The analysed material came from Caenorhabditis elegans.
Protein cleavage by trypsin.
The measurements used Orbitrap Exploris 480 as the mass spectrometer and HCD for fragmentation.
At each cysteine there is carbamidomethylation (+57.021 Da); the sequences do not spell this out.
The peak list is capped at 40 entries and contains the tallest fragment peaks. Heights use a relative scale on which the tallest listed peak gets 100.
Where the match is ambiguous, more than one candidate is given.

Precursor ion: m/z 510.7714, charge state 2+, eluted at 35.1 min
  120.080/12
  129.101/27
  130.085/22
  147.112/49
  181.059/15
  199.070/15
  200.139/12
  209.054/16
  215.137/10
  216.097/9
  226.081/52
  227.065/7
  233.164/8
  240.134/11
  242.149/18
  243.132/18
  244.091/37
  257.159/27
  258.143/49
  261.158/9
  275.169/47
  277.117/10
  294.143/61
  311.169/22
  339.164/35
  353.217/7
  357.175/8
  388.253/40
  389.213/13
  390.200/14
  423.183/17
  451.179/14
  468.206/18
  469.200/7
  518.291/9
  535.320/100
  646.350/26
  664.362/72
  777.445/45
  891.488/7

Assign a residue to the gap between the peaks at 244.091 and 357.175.
The two peaks differ by 113.084; this matches leucine or isoleucine (L/I), residue mass 113.084.

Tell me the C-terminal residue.
K, that is, lysine.

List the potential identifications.
ENLEFLQK (0.99)

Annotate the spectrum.
y1 147.112 | y2 275.169 | y3 388.253 | y4 535.320 | y5 664.362 | y6 777.445 | y7 891.488 | b2 244.091 | b3 357.175 | y1-H2O 129.101 | y1-NH3 130.085 | y2-H2O 257.159 | y2-NH3 258.143 | y4-NH3 518.291 | y5-H2O 646.350 | b2-H2O 226.081 | b2-NH3 227.065 | b3-H2O 339.164 | b4-H2O 468.206 | a2 216.097 | int LE-CO 215.137 | int FL-CO 233.164 | int LQ 242.149 | int LE 243.132 | int FL 261.158 | int EF 277.117 | int FLQ 389.213 | int LEF 390.200 | imm F 120.080

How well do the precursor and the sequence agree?
Theory gives m/z 510.7717; the error is then -0.5 ppm.

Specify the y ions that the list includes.
y1, y2, y3, y4, y5, y6 and y7.